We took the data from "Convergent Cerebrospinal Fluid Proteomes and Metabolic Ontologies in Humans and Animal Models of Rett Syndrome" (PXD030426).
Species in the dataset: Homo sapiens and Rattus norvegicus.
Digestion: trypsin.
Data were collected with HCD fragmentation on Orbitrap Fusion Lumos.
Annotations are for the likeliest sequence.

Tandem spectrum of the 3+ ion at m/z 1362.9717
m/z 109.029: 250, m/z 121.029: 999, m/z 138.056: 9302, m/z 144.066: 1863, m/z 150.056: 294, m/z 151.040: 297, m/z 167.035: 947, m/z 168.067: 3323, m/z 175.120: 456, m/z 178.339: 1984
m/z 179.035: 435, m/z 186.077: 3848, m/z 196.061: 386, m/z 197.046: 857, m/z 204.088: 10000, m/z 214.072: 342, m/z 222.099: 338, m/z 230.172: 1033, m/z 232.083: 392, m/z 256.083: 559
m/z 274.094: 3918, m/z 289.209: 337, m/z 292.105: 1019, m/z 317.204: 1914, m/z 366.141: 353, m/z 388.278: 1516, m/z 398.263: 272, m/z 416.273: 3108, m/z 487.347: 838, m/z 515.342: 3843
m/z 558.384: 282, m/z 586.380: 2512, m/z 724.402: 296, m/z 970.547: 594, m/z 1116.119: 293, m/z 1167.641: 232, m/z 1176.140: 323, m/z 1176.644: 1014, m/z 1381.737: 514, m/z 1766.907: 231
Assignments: no assignments
First choice: none found
Neutral mass: 4085.893 Da